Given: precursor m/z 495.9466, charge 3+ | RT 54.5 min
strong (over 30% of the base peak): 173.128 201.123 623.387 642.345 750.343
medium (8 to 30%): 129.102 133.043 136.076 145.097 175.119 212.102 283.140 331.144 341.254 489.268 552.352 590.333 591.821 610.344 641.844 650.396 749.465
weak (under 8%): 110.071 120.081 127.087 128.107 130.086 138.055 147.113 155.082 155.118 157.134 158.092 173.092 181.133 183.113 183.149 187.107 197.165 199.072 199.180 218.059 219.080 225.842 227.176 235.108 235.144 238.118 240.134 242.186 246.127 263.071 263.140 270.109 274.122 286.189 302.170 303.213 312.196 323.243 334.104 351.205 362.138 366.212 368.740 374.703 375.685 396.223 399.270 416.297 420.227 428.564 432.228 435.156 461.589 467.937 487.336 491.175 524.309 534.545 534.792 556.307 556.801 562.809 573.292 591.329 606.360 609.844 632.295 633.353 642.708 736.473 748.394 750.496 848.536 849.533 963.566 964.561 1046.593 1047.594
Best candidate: KVIPNAIC[+57.0215]GIC[+57.0215]LK [probable, 90%]
PTMs: carbamidomethylation on C8 and carbamidomethylation on C11 | Theoretical neutral mass: 1484.8207 Da | Mass error: -1.9 ppm | Intensity explained: 19% | Protein: PHD finger protein 10 (PHF10, Q8WUB8) | Termini: one end was not made by the enzyme
Fragment ions:
mz,ion
623.39,b6
129.10,y1-H2O
590.33,y5
133.04,imm. C(cam)
341.25,b3
552.35,b5
420.23,y3
375.69,y6^2+
736.47,b7
147.11,y1
312.20,b6^2+
573.29,y10^2+
130.09,y1-NH3
368.74,b7^2+
606.36,b6-NH3
242.19,y2-H2O
432.23,y7^2+
323.24,b3-H2O

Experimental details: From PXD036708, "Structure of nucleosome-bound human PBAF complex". This sample is of Homo sapiens origin. The sample: strain: Expi293F; material: purified recombinant PBAF complex bound to acetylated nucleosome; treatment: DSS cross-linking with ADP-BeF3. Peptides were produced with trypsin as the protease. The measurements used Q Exactive as the mass spectrometer and HCD for fragmentation.